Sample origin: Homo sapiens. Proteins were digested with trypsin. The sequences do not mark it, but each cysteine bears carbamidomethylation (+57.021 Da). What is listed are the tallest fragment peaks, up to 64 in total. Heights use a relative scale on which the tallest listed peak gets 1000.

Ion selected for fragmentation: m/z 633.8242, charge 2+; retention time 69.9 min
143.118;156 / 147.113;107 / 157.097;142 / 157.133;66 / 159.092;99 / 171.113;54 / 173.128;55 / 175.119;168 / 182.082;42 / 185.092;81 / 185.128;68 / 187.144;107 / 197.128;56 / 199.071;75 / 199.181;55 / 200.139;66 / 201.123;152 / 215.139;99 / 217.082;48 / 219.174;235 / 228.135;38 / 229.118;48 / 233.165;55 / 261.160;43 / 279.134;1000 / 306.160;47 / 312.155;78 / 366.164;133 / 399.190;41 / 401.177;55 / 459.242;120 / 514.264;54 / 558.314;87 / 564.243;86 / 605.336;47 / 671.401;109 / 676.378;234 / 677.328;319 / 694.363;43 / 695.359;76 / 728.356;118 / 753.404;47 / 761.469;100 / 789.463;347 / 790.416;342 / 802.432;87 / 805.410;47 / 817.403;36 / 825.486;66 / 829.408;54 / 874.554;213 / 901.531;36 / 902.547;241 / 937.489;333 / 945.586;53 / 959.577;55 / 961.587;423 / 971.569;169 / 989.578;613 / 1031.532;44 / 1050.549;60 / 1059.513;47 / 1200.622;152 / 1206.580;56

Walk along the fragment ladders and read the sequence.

The precursor ion (m/z 633.8242, charge 2+) has a neutral mass of 1265.634 Da.

y ladder (C-terminus first), start = water + proton (19.018):
y1 175.119: +156.101 = R
y2 306.160: +131.041 = M
y4 564.243: +258.083 = tentatively E + E
y5 677.328: +113.085 = L/I
y6 790.416: +113.088 = L/I
y7 937.489: +147.073 = F
Last y -> MH+ (whole peptide): 329.15 = an unread stretch

The steps fix [329.15 Da]FLL[258.083 Da]MR, where a mass stands for residues that they leave open. I and L are not distinguished.

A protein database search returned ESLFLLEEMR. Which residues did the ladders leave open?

The gap of 329.15 is ESL, calculated 329.159.
The gap of 258.083 is EE, calculated 258.085.
Whole peptide: calculated 1265.633 Da, measured 1265.634.

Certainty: almost certain, 99%
Peak identities: y1 = 175.12; b2-H2O = 199.07; b2 = 217.08; y2 = 306.16; b3-H2O = 312.16; y4 = 564.24; y5 = 677.33; y6 = 790.42; y7 = 937.49; y8 = 1050.55